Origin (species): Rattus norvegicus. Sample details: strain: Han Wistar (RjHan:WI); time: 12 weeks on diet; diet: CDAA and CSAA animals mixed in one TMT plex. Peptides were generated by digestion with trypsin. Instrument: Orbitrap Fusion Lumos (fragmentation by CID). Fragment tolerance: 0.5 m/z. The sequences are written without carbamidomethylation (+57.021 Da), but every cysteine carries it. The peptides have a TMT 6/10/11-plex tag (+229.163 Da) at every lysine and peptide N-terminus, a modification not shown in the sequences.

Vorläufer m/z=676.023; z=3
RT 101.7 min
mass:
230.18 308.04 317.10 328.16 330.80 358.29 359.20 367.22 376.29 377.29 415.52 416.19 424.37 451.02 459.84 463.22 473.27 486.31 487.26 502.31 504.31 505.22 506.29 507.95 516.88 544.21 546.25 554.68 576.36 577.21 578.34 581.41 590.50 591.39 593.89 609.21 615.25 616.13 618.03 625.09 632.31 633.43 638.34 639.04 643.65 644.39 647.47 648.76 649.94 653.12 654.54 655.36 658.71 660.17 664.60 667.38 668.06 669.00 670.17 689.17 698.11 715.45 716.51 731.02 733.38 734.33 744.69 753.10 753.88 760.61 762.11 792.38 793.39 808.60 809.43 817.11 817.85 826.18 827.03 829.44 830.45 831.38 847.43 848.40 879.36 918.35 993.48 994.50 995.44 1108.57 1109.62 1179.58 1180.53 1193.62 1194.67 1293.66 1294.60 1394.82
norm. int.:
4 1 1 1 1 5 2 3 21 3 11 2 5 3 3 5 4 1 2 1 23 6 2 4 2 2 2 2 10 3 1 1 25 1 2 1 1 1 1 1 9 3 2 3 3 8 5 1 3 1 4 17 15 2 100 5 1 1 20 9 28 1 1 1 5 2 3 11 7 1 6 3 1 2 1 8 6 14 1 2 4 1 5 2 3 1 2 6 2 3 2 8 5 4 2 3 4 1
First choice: LYATNSDNANTQQK (confidence 99%)
Theoretical neutral mass: 2025.0533 Da | Cleavages seen: 9 of 13 | Protein match: Prolow-density lipoprotein receptor-related protein 1 (Lrp1, G3V928) | Residues: 424-437 | Protein's organism: Rattus norvegicus | Order not fixed by the main ion series: L1-N5
Annotated peaks:
- y1-H2O, 358.29
- y4^2, 367.22
- y1, 376.29
- y1 iso1, 377.29
- y5^2, 424.37
- y6^2, 459.84
- y2-NH3, 487.26
- y2, 504.31
- y2 iso1, 505.22
- b9^2, 590.50
- y3, 632.31
- y3 iso1, 633.43
- b10^2, 647.47
- p-H2O^3, 670.17
- b11^2, 698.11
- y4, 733.38
- y4 iso1, 734.33
- b12-H2O^2, 753.10
- b5, 792.38
- b5 iso1, 793.39
- b13^2, 826.18
- y5-H2O, 829.44
- y5-NH3, 830.45
- y5-NH3 iso1, 831.38
- y5, 847.43
- y5 iso1, 848.40
- b6, 879.36
- b7, 994.50
- b7 iso1, 995.44
- b8, 1108.57
- b8 iso1, 1109.62
- b9, 1179.58
- b9 iso1, 1180.53
- b10, 1293.66